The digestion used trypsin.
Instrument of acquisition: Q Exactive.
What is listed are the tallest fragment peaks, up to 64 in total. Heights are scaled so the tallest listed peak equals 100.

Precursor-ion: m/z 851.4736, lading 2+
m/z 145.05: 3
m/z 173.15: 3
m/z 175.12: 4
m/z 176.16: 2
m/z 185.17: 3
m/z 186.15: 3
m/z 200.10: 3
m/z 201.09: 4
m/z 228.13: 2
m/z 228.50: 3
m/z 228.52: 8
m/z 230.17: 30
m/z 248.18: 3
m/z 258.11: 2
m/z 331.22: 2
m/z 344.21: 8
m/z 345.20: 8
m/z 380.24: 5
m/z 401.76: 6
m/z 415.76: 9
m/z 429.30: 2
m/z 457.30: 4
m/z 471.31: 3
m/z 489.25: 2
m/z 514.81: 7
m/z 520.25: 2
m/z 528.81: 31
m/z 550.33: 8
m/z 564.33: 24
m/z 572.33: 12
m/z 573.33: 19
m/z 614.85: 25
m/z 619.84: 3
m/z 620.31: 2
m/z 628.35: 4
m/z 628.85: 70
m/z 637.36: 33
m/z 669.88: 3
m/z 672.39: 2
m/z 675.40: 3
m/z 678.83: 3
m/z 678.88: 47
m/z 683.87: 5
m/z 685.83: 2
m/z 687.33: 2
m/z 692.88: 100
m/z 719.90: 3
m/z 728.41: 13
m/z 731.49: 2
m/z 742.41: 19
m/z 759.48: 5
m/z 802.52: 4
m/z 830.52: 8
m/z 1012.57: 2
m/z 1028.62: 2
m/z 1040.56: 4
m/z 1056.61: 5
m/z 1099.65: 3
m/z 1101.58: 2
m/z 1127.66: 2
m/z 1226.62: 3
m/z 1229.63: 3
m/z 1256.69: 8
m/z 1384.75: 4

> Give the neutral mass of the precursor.
Neutral mass = 2 × (m/z − 1.00728) = 1700.933 Da.

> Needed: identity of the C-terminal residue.
Serine (S).

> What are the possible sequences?
* (tmt)-DGK(tmt)APEAEQVLS (almost certain)

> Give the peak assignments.
  345.20 b1
  759.48 b3
  830.52 b4
  1056.61 b6
  528.81 b6++
  1127.66 b7
  564.33 b7++
  1256.69 b8
  628.85 b8++
  1384.75 b9
  692.88 b9++
  742.41 b10++
  619.84 b8-H2O++
  683.87 b9-H2O++
  731.49 a3
  802.52 a4
  1028.62 a6
  1099.65 a7
  201.09 internal-EA
  228.13 internal-QV
  258.11 internal-EQ
  429.30 internal-K(tmt)A
  230.17 intact tag

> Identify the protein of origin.
Large ribosomal subunit protein eL13B (RPL13B, P40212), residues 129 to 140.